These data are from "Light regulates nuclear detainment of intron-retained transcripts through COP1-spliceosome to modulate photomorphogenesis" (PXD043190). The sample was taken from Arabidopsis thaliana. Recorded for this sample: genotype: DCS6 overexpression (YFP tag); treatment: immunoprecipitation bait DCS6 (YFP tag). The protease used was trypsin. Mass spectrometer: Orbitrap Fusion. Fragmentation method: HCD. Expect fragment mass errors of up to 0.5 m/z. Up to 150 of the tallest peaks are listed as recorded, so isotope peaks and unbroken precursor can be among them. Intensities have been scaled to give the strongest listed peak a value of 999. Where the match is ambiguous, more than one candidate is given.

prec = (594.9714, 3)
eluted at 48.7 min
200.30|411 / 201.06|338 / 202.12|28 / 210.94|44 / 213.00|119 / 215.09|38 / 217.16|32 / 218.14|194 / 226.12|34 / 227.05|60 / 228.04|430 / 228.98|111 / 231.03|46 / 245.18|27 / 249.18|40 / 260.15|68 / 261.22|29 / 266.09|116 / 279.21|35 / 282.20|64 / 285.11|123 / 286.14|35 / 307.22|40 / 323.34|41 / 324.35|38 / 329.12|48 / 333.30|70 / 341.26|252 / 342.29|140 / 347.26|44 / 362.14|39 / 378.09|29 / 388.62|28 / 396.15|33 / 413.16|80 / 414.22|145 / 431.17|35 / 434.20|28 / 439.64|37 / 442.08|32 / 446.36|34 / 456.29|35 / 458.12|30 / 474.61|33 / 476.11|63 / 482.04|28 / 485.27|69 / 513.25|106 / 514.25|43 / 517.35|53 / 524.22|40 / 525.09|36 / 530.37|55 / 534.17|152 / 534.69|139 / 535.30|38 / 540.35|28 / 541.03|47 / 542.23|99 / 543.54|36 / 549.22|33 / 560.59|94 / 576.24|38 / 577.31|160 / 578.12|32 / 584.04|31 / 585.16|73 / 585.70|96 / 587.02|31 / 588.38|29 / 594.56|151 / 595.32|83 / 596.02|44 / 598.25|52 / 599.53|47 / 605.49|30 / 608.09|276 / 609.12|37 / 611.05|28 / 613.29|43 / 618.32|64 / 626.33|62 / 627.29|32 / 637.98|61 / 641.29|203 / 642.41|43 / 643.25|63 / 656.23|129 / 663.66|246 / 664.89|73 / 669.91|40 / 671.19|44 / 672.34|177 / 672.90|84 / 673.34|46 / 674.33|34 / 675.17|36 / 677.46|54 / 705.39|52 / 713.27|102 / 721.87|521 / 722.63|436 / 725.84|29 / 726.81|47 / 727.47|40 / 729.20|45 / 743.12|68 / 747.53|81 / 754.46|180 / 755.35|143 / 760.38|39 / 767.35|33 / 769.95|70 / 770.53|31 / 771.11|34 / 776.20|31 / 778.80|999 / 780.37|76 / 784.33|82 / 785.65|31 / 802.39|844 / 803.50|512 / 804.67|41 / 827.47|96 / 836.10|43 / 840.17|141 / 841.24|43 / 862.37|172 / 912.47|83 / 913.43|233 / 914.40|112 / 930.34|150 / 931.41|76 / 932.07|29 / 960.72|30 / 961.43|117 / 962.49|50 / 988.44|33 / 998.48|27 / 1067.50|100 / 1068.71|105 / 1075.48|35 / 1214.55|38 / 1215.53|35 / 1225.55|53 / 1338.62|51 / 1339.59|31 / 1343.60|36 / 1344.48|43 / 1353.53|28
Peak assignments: 200.30 a2 or y2-H2O, 218.14 y2, 228.04 b2, 341.26 b3, 347.26 y3, 534.17 y9++, 577.31 y5, 578.12 y5 M+1, 608.09 y10++, 672.34 y11++, 705.39 y6, 721.87 y12++, 778.80 y13++, 784.33 y7-H2O, 802.39 y7, 803.50 y7 M+1, 912.47 y8-H2O, 913.43 y8-NH3, 914.40 y8-NH3 M+1, 930.34 y8, 931.41 y8 M+1, 1067.50 y9, 1214.55 y10, 1215.53 y10 M+1, 1343.60 y11
Assignment: NLLVEFHQPQTEEAK
Certainty: 99%
Calculated monoisotopic mass: 1781.8948 Da | Precursor error: -1.4 ppm | Matched intensity: 42% | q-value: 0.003